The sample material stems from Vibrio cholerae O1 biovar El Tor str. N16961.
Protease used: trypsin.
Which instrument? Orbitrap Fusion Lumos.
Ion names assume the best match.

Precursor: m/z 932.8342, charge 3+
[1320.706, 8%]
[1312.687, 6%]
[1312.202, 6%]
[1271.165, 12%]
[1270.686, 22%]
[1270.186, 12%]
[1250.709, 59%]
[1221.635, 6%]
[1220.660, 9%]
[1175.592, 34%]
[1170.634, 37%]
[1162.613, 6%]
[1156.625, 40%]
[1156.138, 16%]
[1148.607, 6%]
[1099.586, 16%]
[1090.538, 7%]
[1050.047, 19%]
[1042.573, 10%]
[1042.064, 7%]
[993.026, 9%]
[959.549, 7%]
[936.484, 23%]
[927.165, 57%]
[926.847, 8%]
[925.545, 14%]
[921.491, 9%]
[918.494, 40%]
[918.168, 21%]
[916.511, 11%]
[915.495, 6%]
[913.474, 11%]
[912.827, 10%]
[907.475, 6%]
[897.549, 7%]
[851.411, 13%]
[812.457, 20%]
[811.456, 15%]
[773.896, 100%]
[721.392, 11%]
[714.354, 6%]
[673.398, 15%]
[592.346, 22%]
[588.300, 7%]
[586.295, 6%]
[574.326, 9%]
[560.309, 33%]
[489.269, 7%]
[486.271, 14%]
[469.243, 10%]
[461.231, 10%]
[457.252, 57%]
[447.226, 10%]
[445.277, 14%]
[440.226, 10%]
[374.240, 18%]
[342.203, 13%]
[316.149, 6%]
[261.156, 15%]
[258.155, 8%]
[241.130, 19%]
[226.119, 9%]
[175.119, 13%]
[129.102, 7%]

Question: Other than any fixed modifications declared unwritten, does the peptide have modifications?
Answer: No.

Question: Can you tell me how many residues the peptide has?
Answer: A total of 25 residues.

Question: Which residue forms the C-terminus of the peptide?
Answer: Arginine [R].

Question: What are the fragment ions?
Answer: 175.119 is y1 +R, 457.252 is y4 +PQG, 586.295 is y5 +E, 714.354 is y6 +Q, 851.411 is y7 +H, 1175.592 is y10 +PNI, 588.300 is y10^2, 773.896 is y14^2, 936.484 is y17^2 +PID, 993.026 is y18^2 +L, 1050.047 is y19^2 +N, 1099.586 is y20^2 +V, 1156.138 is y21^2 +L, 1220.660 is y22^2 +E, 1270.186 is y23^2 +V, 258.155 is b2 +TR, 486.271 is b4 +VE, 812.457 is b7 +LVN, 925.545 is b8 +L, 1250.709 is b11 +PID, 811.456 is b15^2, 1042.064 is b19^2, 1170.634 is b21^2 +QE, 440.226 is y4-NH3, 241.130 is b2-NH3, 469.243 is b4-NH3, 1320.706 is b12-NH3, 897.549 is a8, 926.847 is precursor-H2O^3, 927.165 is precursor-NH3^3, 226.119 is int. PQ, 316.149 is int. IDS, 342.203 is int. VEL, 1042.573 is b19^2+i, 1270.686 is y23^2+i

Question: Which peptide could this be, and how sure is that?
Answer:
  TRVELVNLPIDSAGRPNIHQEPQGR (99%)

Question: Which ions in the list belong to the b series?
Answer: b2, b4, b7, b8, b11, b15, b19 and b21.

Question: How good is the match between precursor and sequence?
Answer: theoretical_mz=932.8336; error=+0.6 ppm.

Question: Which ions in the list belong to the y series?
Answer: y1, y4, y5, y6, y7, y10, y14, y17, y18, y19, y20, y21, y22 and y23.

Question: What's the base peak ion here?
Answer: m/z 773.896: y14^2, the last 14 residues (SAGRPNIHQEPQGR), charge 2+.